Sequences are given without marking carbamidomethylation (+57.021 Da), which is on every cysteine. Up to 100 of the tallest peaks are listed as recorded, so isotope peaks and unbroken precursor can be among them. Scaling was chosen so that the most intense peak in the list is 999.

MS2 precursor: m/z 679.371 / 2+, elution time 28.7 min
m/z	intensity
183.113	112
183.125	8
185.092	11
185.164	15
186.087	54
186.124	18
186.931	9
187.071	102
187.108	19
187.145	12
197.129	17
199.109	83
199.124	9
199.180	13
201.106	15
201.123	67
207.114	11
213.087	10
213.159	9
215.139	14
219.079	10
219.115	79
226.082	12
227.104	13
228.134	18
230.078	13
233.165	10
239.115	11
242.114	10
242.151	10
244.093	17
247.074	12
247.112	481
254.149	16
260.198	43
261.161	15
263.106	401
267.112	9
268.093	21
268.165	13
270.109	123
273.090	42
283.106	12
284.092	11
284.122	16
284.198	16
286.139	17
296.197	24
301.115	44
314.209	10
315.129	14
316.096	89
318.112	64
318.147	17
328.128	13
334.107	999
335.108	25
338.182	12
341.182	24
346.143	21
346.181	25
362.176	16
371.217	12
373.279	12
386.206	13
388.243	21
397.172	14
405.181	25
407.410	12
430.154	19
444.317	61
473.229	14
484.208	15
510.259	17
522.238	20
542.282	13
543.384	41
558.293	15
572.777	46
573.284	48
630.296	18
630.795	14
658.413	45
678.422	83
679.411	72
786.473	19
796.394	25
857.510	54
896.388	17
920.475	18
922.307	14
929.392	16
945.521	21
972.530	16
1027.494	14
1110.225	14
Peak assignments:
183.113 → b2-H2O
201.123 → b2
254.149 → b3-H2O
260.198 → y2
373.279 → y3
386.206 → b4
444.317 → y4
484.208 → b5-NH3
543.384 → y5
658.413 → y6
786.473 → y7
857.510 → y8
972.530 → y9
Best hit: VTANDAQDVALLK
Conf.: high
PTMs: none; Theoretical neutral mass: 1356.7249 Da; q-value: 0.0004; Measured neutral mass: 1356.727 Da; Cleavage: one end was not made by the enzyme

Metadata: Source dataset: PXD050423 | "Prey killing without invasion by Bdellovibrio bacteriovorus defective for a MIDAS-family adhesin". Conditions of this sample: organism: Escherichia coli prey with Bdellovibrio bacteriovorus predator; strain: B. bacteriovorus HD100 Δbd0875 on E. coli S17-1; material: empty bdelloplasts enriched by Percoll gradient; genotype: predator deletion of bd0875 (MIDAS adhesin). Cleaved with trypsin. These are HCD spectra acquired on Q Exactive.